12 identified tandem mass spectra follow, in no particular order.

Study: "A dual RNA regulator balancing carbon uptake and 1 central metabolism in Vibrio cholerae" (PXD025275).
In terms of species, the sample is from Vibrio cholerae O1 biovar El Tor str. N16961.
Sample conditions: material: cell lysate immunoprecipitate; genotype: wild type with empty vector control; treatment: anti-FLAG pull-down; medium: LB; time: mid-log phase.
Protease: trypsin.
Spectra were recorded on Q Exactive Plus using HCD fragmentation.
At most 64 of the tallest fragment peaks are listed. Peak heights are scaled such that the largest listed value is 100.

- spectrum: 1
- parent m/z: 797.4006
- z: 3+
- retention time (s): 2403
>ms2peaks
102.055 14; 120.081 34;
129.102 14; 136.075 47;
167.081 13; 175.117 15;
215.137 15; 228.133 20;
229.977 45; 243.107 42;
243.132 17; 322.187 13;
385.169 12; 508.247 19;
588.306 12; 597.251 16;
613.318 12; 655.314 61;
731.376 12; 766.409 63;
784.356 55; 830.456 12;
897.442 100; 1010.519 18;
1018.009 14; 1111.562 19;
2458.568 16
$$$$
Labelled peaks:
102.06: imm(E)
120.08: imm(F)
175.12: y1
215.14: int(TI)
228.13: b2
243.13: int(IE)
322.19: y2
385.17: int(PSAE)
508.25: y4
655.31: y5
766.41: b8
784.36: y6
897.44: y7
1010.52: y8
1111.56: y9
Assignment: QVIEAPGAPSAEETIIEFGEFR (confidence 90%)

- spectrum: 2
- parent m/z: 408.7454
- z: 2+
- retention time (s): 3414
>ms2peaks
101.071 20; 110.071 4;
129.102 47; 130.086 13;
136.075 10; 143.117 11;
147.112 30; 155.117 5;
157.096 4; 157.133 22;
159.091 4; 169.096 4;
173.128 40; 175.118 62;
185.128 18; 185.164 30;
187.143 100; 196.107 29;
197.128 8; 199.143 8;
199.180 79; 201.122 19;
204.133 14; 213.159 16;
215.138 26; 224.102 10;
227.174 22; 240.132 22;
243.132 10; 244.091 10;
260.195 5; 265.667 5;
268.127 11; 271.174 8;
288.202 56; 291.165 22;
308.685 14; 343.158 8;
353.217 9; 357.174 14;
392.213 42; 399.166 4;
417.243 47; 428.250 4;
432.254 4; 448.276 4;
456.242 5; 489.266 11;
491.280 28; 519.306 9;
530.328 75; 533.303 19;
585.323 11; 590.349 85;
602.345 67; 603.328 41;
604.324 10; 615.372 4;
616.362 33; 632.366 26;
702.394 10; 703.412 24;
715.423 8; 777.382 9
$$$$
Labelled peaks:
129.10: y1-H2O
130.09: y1-NH3
147.11: y1
173.13: a2
201.12: b2
308.69: y6++
428.25: a5
448.28: y4
456.24: b5
519.31: y5
616.36: y6
Assignment: LSPASLTK (confidence 90%)

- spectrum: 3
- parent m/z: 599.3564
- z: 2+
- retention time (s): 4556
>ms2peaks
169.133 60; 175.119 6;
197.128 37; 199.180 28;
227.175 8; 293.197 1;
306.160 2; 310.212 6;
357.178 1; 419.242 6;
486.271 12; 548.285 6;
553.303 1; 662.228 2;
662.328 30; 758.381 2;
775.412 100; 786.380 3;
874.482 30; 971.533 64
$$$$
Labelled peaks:
169.13: int(PV-CO)
175.12: y1
197.13: int(PV)
199.18: a2
227.18: b2
306.16: y2
310.21: int(LPV)
357.18: int(LNE)
419.24: y3
486.27: y8++
548.29: y4
662.33: y5
758.38: y6-NH3
775.41: y6
874.48: y7
971.53: y8
Assignment: LLPVLNELMR (confidence 99%)

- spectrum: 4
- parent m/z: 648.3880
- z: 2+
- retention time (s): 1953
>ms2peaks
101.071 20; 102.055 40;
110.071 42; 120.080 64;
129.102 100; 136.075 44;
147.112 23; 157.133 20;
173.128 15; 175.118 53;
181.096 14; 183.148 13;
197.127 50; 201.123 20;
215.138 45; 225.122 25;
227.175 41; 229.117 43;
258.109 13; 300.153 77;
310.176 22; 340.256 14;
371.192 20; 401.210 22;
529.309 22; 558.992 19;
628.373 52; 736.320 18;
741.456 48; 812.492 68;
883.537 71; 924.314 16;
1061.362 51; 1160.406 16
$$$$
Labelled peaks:
102.06: imm(E)
175.12: y1
201.12: a2
229.12: b2
300.15: b3
371.19: int(DALA)
401.21: y3
529.31: y4
628.37: y5
741.46: y6
812.49: y7
883.54: y8
Assignment: LDALAAIVKPER (confidence 99%)

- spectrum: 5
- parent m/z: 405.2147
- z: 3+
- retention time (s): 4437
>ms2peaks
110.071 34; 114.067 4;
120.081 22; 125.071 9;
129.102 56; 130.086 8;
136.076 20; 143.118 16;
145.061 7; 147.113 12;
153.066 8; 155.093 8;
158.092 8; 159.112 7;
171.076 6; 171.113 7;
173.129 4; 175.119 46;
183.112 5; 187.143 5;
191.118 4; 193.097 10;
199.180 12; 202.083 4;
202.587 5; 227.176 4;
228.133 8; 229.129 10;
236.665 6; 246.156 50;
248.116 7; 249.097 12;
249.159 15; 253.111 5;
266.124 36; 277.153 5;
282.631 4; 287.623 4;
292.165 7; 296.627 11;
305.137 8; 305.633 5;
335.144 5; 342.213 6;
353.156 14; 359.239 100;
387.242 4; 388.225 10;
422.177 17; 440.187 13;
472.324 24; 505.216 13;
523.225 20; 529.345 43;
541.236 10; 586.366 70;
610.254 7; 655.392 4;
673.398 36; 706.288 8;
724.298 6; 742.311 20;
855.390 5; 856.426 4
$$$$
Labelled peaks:
110.07: imm(H)
143.12: int(GL-CO)
145.06: int(SG)
158.09: y1-NH3
171.11: int(GL)
175.12: y1
199.18: int(LI-CO)
202.08: int(SGG)
227.18: int(LI)
228.13: int(GGL)
229.13: y2-NH3
236.67: y4++
246.16: y2
248.12: b2-H2O
249.10: b2-NH3
266.12: b2
305.63: b6-H2O++
335.14: b3-H2O
342.21: y3-NH3
353.16: b3
359.24: y3
422.18: b4-H2O
440.19: b4
472.32: y4
523.23: b5-H2O
529.35: y5
541.24: b5
586.37: y6
610.25: b6-H2O
655.39: y7-H2O
673.40: y7
724.30: b8-H2O
742.31: b8
855.39: b9
Assignment: HQSSTSGGLIAR (confidence 99%)

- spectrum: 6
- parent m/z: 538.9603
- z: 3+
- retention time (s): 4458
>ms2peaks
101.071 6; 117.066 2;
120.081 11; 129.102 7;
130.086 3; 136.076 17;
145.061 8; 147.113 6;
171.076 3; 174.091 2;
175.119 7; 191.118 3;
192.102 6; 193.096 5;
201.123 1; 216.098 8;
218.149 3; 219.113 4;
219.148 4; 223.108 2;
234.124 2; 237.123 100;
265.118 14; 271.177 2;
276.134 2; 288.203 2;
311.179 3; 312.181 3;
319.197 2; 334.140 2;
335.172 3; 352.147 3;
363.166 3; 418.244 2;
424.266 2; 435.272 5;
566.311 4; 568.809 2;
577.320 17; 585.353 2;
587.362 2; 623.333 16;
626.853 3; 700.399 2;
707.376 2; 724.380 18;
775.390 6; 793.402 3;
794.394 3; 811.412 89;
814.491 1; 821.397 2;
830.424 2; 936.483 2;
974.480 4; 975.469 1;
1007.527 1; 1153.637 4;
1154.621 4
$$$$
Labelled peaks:
101.07: imm(Q)
117.07: a2
120.08: imm(F)
129.10: y1-H2O
130.09: y1-NH3
145.06: b2
147.11: y1
201.12: y2-NH3
216.10: b3
218.15: y2
319.20: y3
335.17: a4
363.17: b4
568.81: y11-NH3++
577.32: y11++
626.85: y12++
1153.64: y11
Assignment: SGAFVPGIRPGEQTAK (confidence 90%)

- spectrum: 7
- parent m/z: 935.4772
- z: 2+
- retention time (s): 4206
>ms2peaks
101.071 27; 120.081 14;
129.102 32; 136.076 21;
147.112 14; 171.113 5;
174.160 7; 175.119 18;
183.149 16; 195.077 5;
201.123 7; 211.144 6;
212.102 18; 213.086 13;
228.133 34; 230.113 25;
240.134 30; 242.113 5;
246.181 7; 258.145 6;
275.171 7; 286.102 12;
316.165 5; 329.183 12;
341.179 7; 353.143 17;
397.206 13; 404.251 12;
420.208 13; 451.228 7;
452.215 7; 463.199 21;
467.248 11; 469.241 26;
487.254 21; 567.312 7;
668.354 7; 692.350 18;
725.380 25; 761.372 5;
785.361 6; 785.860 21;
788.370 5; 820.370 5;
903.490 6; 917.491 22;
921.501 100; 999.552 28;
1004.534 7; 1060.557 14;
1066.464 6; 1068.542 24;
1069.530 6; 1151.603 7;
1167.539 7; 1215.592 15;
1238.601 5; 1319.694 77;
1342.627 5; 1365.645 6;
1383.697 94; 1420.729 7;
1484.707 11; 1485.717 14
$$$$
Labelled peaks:
101.07: imm(Q)
120.08: imm(F)
129.10: y1-H2O
136.08: imm(Y)
147.11: y1
201.12: int(TV)
212.10: int(QT-H2O)
228.13: int(VQ)
230.11: int(QT)
240.13: b3-H2O
246.18: y2
258.15: b3
316.17: int(PAF)
329.18: int(TVQ)
404.25: y4
463.20: int(PAFM[+15.9949])
469.24: b5-H2O
487.25: b5
567.31: y5
668.35: y6
692.35: y13++
725.38: y7
903.49: y9-H2O
921.50: y9
1004.53: y10-CH4SO
1068.54: y10
1151.60: y11-CH4SO
1215.59: y11
1319.69: y13-CH4SO
1383.70: y13
Assignment: GTVQTPAFM[+15.9949]PVGTYGTVK (confidence 99%)

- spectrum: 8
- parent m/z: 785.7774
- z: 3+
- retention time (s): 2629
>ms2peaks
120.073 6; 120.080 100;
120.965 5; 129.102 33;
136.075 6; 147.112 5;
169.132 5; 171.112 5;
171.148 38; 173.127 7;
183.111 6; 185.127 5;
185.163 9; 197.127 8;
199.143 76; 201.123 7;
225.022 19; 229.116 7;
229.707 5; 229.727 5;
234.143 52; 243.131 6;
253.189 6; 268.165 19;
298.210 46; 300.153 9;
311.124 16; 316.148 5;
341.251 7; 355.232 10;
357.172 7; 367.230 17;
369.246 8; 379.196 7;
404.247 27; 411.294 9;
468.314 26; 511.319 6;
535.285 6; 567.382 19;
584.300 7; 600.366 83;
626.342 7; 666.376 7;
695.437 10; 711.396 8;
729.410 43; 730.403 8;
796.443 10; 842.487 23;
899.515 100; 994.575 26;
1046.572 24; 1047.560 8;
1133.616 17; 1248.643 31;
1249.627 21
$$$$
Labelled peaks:
120.08: imm(F)
129.10: y1-H2O
147.11: y1
169.13: int(PV-CO)
171.11: int(IG)
171.15: a2
185.13: int(AL)
197.13: int(PV)
199.14: b2
201.12: int(LD-CO)
229.12: int(LD)
234.14: y2
243.13: int(IE)
268.17: int(PVA)
298.21: b3
300.15: int(ALD)
316.15: int(IDS)
357.17: int(GALD)
367.23: int(PVAV)
369.25: int(VVIG)
404.25: y4
411.29: b4
468.31: b5
567.38: b6
600.37: y6
695.44: b8
711.40: y7-H2O
729.41: y7
842.49: y8
899.52: y9
994.58: b11
1046.57: y10
1133.62: y11
1248.64: y12
Assignment: VVVIGVGALDAIDSFGIEPVAVSK (confidence 99%)

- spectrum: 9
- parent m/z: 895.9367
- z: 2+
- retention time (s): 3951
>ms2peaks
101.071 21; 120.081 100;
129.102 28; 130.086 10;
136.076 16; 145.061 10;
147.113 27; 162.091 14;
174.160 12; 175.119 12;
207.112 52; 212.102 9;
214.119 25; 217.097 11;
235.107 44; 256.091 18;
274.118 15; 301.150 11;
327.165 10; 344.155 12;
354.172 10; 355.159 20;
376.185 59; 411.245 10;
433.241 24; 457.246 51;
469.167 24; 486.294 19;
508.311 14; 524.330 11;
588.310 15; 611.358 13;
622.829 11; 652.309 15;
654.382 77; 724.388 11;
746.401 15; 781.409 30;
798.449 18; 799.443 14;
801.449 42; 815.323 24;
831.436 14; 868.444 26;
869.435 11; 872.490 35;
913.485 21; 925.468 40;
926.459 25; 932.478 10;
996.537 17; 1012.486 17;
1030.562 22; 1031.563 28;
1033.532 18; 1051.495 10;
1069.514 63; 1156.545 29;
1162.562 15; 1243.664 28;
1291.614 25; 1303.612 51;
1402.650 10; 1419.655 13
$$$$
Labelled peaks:
101.07: imm(Q)
129.10: y1-H2O
130.09: y1-NH3
147.11: y1
256.09: b3-NH3
354.17: b4-H2O
355.16: b4-NH3
433.24: y4
746.40: y7
932.48: y8
1033.53: y9
1162.56: y10
1291.61: y11
1402.65: y12-NH3
1419.66: y12
Assignment: NGTVQEETWDVVTQGK (confidence 90%)

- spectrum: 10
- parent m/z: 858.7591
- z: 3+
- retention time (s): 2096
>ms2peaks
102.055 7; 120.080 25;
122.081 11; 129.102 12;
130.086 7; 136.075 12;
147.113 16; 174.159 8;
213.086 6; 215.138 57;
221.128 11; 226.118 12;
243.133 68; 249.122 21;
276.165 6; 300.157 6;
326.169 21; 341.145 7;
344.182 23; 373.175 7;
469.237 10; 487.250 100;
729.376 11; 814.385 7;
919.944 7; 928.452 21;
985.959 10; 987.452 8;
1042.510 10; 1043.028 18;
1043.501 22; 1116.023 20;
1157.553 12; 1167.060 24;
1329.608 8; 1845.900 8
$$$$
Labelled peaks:
102.06: imm(E)
120.08: imm(F)
129.10: y1-H2O
130.09: y1-NH3
147.11: y1
215.14: a2
221.13: int(TF-CO)
226.12: int(PQ)
243.13: b2
249.12: int(TF)
300.16: int(ELG)
326.17: b3-H2O
341.15: int(PQD)
344.18: b3
373.18: y3-NH3
469.24: y4-H2O
487.25: y4
729.38: y6
919.94: y16-NH3++
928.45: y16++
985.96: y17++
987.45: y8
1042.51: y18++
1116.02: y19++
1157.55: y10
1845.90: b16
Assignment: LETFLDQGERVELGEELEPQDK (confidence 90%)

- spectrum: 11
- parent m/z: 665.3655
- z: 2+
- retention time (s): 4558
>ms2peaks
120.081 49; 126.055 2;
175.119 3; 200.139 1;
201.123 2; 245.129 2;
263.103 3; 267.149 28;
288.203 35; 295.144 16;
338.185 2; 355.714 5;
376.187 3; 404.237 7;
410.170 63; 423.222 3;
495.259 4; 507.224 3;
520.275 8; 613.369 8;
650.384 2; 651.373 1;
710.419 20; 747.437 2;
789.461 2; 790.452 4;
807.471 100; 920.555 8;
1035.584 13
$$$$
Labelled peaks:
120.08: imm(F)
175.12: y1
263.10: int(FD)
267.15: a2
288.20: y2
295.14: b2
355.71: y6++
376.19: int(FDL)
404.24: y7++
410.17: b3
423.22: int(DLPP)
520.28: int(PPPLD)
613.37: y5
710.42: y6
789.46: y7-H2O
790.45: y7-NH3
807.47: y7
920.56: y8
1035.58: y9
Assignment: FFDLPPPLDIR (confidence 99%)

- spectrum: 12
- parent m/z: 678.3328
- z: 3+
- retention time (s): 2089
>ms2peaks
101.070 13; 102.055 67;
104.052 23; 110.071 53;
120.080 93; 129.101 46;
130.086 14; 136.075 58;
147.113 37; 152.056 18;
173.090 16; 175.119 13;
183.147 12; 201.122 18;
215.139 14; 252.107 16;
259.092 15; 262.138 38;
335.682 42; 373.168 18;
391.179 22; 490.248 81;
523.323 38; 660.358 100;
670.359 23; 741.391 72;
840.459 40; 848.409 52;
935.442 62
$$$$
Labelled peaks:
101.07: imm(Q)
102.06: imm(E)
104.05: imm(M)
129.10: y1-H2O
130.09: y1-NH3
147.11: y1
183.15: a2
259.09: int(EE)
262.14: y2
373.17: y3-H2O
391.18: y3
490.25: y4
523.32: b5
660.36: y6
670.36: b6
741.39: b7
840.46: b8
848.41: y8
935.44: y9
Assignment: IPLAQM[+15.9949]AVEESGMGIVEDK (confidence 99%)